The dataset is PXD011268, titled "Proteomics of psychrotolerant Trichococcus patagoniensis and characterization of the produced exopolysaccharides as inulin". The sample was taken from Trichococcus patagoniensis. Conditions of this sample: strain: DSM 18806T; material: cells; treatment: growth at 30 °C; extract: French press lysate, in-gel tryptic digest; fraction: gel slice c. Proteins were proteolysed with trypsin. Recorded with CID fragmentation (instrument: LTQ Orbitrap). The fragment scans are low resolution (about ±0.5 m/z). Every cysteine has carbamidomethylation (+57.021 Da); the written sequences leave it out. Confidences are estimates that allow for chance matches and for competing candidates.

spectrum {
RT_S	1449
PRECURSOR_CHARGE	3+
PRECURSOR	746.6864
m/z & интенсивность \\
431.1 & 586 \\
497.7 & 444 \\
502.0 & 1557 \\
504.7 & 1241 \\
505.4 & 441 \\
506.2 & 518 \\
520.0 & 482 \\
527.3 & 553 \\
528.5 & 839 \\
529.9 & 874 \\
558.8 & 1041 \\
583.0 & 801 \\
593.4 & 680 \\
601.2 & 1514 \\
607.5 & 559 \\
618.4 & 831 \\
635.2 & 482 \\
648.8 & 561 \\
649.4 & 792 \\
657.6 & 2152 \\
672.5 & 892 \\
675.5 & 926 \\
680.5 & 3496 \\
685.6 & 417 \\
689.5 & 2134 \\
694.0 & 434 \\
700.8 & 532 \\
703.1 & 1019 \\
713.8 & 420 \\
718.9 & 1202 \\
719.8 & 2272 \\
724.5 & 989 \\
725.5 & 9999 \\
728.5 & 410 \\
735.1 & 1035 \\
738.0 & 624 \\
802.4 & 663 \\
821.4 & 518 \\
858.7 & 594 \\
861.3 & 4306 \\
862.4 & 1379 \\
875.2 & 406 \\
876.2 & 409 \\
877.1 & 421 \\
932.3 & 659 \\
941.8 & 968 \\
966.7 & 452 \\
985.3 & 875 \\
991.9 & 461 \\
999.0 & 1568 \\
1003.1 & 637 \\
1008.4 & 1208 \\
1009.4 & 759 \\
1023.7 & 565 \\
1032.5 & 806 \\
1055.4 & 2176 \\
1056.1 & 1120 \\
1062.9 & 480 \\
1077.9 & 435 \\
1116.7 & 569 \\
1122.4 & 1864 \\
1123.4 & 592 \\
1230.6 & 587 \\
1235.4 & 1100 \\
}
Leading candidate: KLDEKM(ox)EILNM(ox)PEEMAER [99%]
PTMs: oxidation on M6 and oxidation on M11
Theoretical neutral mass: 2237.0378 Da
Explained intensity: 43%
Backbone bonds with an ion: 12 of 17
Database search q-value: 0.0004
Organism: Trichococcus patagoniensis
Observed mass: 2237.037 Da
Residues the ladder does not order: K5-I8, M15-E17
Fragment matches: 506.2 y4, 635.2 y5 +E, 861.3 y7 +PE, 1008.4 y8 +M(ox), 504.7 y8^2, 1122.4 y9 +N, 1235.4 y10 +L, 618.4 y10^2, 877.1 y14^2, 941.8 y15^2 +E, 999.0 y16^2 +D, 1055.4 y17^2 +L, 1116.7 b9, 558.8 b9^2, 1230.6 b10 +N, 689.5 b11^2 +M(ox), 738.0 b12^2 +P, 802.4 b13^2 +E, 1032.5 b17^2, 985.3 b8-18, 680.5 b11-18^2, 862.4 y7 isotope, 1009.4 y8 isotope, 1123.4 y9 isotope